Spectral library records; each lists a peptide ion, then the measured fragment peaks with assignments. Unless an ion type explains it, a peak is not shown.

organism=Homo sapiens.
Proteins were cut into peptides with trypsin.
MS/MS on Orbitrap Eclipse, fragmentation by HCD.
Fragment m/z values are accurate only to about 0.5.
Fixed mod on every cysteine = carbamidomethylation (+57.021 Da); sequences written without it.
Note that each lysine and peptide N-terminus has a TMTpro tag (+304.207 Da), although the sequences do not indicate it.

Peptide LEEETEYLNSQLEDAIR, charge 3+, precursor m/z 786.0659
<peaks>
(359.33,382) = y3
(418.38,415) = b1
(474.36,269) = y4
(547.41,301) = b2
(603.50,293) = y5
(676.46,389) = b3
(716.53,453) = y6
(717.50,259) = y6 iso1
(805.56,802) = b4
(806.56,175) = b4 iso1
(844.58,331) = y7
(888.60,211) = b5-H2O
(906.57,434) = b5
(931.63,411) = y8
(932.69,289) = y8 iso1
(1017.68,222) = b6-H2O
(1028.63,357) = y9-NH3
(1029.64,219) = y9-NH3 iso1
(1045.66,999) = y9
(1046.72,579) = y9 iso1
(1158.73,240) = y10
(1159.67,197) = y10 iso1
(1198.78,407) = b7
(1199.81,303) = b7 iso1
(1311.82,146) = b8
(1321.89,234) = y11
(1322.92,179) = y11 iso1
</peaks>
Chance of being right: 99%

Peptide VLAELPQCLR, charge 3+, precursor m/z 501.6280
<peaks>
(288.20,43) = y2
(337.17,276) = y5++
(376.32,75) = a1
(393.93,30) = y6++
(404.31,309) = b1
(405.33,43) = b1 iso1
(448.32,105) = y3
(489.45,47) = a2
(517.43,296) = b2
(518.45,46) = b2 iso1
(559.29,47) = y4-NH3
(576.38,210) = y4
(577.46,39) = y4 iso1
(588.48,430) = b3
(589.43,59) = b3 iso1
(673.39,999) = y5
(674.36,261) = y5 iso1
(689.60,133) = a4
(717.62,840) = b4
(718.55,172) = b4 iso1
(786.59,70) = y6
(787.66,28) = y6 iso1
(830.75,44) = b5
</peaks>
Chance of being right: 99%